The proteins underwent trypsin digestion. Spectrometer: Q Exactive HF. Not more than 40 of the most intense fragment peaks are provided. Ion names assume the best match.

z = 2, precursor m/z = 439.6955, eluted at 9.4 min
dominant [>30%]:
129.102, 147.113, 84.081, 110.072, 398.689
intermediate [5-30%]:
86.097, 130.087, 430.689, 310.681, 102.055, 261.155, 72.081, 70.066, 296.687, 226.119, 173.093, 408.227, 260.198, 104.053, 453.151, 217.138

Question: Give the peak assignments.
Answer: 147.113 is y1 +K, 261.155 is y2 +N, 408.227 is y3 +F, 129.102 is y1-H2O, 130.087 is y1-NH3, 453.151 is b4-H2O, 102.055 is a1, 430.689 is prec-H2O 2+, 84.081 is immonium K-NH3, 104.053 is immonium M, 110.072 is immonium H

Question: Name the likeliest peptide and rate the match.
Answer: EGM[Oxidation]HFNK
How sure: highly likely
Not ruled out: none found

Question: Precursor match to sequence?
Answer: Taking 439.6949 as the calculated m/z, the error equals +1.4 ppm.

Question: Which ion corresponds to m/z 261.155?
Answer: That peak, m/z 261.155, is y2: the last 2 residues (NK), charge 1+.

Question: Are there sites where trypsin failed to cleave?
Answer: Missed sites: 0.

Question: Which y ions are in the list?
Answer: y1, y2 and y3.